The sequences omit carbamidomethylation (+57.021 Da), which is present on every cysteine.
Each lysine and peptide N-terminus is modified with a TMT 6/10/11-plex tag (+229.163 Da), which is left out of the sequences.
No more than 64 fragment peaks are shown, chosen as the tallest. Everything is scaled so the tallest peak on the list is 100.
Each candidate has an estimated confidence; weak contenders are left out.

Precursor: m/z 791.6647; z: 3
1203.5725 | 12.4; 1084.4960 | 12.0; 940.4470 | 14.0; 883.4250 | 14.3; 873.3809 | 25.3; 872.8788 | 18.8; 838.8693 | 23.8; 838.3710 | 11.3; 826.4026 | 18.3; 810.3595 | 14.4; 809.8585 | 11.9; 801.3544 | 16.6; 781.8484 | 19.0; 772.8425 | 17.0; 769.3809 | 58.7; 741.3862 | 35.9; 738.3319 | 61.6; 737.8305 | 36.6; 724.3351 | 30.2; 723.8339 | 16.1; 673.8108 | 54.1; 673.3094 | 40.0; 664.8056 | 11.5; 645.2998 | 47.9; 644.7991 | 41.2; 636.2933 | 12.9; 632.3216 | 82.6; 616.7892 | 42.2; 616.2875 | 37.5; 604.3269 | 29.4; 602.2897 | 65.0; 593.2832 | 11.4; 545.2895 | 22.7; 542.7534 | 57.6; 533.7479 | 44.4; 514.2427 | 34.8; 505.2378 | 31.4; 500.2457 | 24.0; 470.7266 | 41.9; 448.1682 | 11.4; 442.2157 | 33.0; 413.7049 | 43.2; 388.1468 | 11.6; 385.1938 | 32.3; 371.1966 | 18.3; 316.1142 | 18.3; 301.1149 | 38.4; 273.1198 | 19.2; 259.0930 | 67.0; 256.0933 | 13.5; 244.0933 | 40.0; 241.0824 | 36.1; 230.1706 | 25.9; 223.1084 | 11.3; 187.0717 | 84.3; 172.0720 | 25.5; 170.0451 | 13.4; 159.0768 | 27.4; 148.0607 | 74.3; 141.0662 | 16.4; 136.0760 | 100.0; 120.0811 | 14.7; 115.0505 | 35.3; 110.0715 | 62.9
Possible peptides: {"GGSGGSHGGGSGFGGESGGSYGGGEE": "99%"}
Modified residues: only the fixed ones
Monoisotopic mass: 2371.9740 Da
Mass error: -0.7 ppm
Explained intensity: 81%
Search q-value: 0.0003
Organism: Homo sapiens
Precursor neutral mass: 2371.972 Da
Specificity: one end was not made by the enzyme
Identified fragments:
1203.5725 | 12.4 (unknown); 1084.4960 | 12.0 (b12); 940.4470 | 14.0 (b10); 883.4250 | 14.3 (b9); 873.3809 | 25.3 (b20-H2O^2 M+1); 872.8788 | 18.8 (b20-H2O^2); 838.8693 | 23.8 (unknown); 838.3710 | 11.3 (b19^2); 826.4026 | 18.3 (b8); 810.3595 | 14.4 (b18^2 M+1); 809.8585 | 11.9 (b18^2); 801.3544 | 16.6 (unknown); 781.8484 | 19.0 (unknown); 772.8425 | 17.0 (unknown); 769.3809 | 58.7 (b7); 741.3862 | 35.9 (a7); 738.3319 | 61.6 (b16^2 M+1); 737.8305 | 36.6 (b16^2); 724.3351 | 30.2 (unknown); 723.8339 | 16.1 (unknown); 673.8108 | 54.1 (b15^2 M+1); 673.3094 | 40.0 (b15^2); 664.8056 | 11.5 (unknown); 645.2998 | 47.9 (b14^2 M+1); 644.7991 | 41.2 (b14^2); 636.2933 | 12.9 (unknown); 632.3216 | 82.6 (b6); 616.7892 | 42.2 (b13^2 M+1); 616.2875 | 37.5 (b13^2); 604.3269 | 29.4 (a6); 602.2897 | 65.0 (unknown); 593.2832 | 11.4 (unknown); 545.2895 | 22.7 (b5); 542.7534 | 57.6 (b12^2); 533.7479 | 44.4 (b12-H2O^2); 514.2427 | 34.8 (b11^2); 505.2378 | 31.4 (b11-H2O^2); 500.2457 | 24.0 (unknown); 470.7266 | 41.9 (b10^2); 448.1682 | 11.4 (y5); 442.2157 | 33.0 (b9^2); 413.7049 | 43.2 (b8^2); 388.1468 | 11.6 (unknown); 385.1938 | 32.3 (b7^2); 371.1966 | 18.3 (unknown); 316.1142 | 18.3 (y3-H2O); 301.1149 | 38.4 (internal-GGGE); 273.1198 | 19.2 (unknown); 259.0930 | 67.0 (y2-H2O); 256.0933 | 13.5 (unknown); 244.0933 | 40.0 (internal-GGE); 241.0824 | 36.1 (unknown); 230.1706 | 25.9 (intact tag); 223.1084 | 11.3 (unknown); 187.0717 | 84.3 (internal-GE); 172.0720 | 25.5 (internal-GGG); 170.0451 | 13.4 (unknown); 159.0768 | 27.4 (internal-GE-CO); 148.0607 | 74.3 (y1); 141.0662 | 16.4 (unknown); 136.0760 | 100.0 (imm Y); 120.0811 | 14.7 (imm F); 115.0505 | 35.3 (internal-GG); 110.0715 | 62.9 (imm H)

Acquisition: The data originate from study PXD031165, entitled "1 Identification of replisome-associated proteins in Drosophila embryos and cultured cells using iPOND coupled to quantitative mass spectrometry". The sample comes from Drosophila melanogaster. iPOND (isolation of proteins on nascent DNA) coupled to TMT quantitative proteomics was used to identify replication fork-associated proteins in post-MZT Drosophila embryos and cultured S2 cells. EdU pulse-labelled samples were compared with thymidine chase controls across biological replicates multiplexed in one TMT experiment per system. The sample: extract: iPOND streptavidin pull-down of EdU-labelled nascent chromatin; multiplexed conditions: EdU pulse and thymidine chase replicates. Digestion of the proteins employed trypsin. Which fragmentation method? HCD.